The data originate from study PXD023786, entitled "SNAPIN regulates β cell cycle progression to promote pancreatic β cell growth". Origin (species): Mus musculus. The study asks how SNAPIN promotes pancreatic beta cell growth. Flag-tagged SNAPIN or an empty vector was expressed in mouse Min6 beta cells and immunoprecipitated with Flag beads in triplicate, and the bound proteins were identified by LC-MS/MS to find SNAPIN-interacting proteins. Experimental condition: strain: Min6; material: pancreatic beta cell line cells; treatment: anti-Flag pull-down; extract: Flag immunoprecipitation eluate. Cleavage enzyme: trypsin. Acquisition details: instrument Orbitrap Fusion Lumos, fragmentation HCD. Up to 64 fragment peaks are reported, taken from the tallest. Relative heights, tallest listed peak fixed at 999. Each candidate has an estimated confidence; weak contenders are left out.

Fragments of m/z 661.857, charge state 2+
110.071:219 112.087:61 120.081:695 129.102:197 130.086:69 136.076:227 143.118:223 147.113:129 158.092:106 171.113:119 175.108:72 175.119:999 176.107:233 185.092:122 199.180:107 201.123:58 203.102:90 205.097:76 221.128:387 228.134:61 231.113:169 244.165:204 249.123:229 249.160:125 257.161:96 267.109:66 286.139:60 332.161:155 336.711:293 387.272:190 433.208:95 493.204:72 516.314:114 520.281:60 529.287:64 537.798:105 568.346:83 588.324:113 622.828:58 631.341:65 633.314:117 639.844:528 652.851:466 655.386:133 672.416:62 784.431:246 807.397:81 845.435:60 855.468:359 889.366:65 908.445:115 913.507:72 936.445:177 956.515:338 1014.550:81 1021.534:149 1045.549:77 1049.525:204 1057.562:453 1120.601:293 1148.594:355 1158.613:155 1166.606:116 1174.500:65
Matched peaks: y1+ at 175.12, imm F at 120.08, p-H2O++ at 652.85, y9-NH3+ at 1057.56, a2+ at 221.13, y7-NH3+ at 855.47, b10+ at 1148.59, y8-NH3+ at 956.52, a10+ at 1120.60, y5++ at 336.71, y6-NH3+ at 784.43, b2+ at 249.12, b9+ at 1049.53, y3+ at 387.27, b8+ at 936.45, b2-H2O+ at 231.11, y10-NH3+ at 1158.61, b3-H2O+ at 332.16, a9+ at 1021.53, y5-NH3+ at 655.39, int TT-H2O at 185.09, a8+ at 908.45, y4+ at 516.31, y10++ at 588.32, y1-NH3+ at 158.09, y9++ at 537.80, y2-NH3+ at 257.16, b4-H2O+ at 433.21, int TT at 203.10, b7+ at 807.40, int TT-CO at 175.11, y9-NH3++ at 529.29, y5+ at 672.42, imm R-NH3 at 112.09
Best hit: FTTTAEREIVR
Est. probability: 0.99
PTMs: none; Formula: C57H95N17O19; Bond coverage: 7 of 10; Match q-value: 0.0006; Measured neutral mass: 1321.699 Da; Order not fixed by the main ion series: T3-E6